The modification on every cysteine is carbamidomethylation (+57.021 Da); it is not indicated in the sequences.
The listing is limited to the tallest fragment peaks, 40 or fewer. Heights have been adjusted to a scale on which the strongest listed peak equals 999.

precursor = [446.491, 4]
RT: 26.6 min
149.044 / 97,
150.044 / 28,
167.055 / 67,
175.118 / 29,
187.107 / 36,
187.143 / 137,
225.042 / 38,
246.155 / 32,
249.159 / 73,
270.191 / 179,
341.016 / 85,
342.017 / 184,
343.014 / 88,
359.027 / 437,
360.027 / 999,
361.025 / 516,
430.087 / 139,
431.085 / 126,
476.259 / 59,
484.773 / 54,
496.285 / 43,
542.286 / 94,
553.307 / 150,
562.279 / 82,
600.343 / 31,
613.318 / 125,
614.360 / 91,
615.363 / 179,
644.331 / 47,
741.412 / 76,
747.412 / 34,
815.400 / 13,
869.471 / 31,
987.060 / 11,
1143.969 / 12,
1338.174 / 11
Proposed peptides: {"RLPEGFDVQKHFGPR": "99%"}
Elemental formula: C81H123N25O21
Theoretical neutral mass: 1781.9325 Da
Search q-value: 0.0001
Source protein: FAD-containing monooxygenase EthA (ethA, A0R665)
Order taken from the database: R1-L2, P3-E4, F12-P14
Peak labels: b2 at 270.191 | b5 at 553.307 | y5 at 613.318 | y9²⁺ at 542.286 | y6 at 741.412 | y4 at 476.259 | y8²⁺ at 484.773 | y11²⁺ at 644.331 | b4 at 496.285 | y7 at 869.471 | y1 at 175.118 | b7 at 815.400

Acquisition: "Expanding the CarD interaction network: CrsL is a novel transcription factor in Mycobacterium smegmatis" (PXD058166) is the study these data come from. The sample was taken from Mycolicibacterium smegmatis. Conditions of this sample: material: cells; genotype: ApeB-FLAG; treatment: anhydrotetracycline induction; dose: 10 ng/mL anhydrotetracycline; time: stationary phase (24 h); medium: Middlebrook 7H9 with 0.2% glycerol and 0.05% Tween 80; extract: anti-FLAG immunoprecipitation eluate. The digestion used trypsin. Precursors were fragmented using HCD; instrument: Orbitrap Fusion Lumos.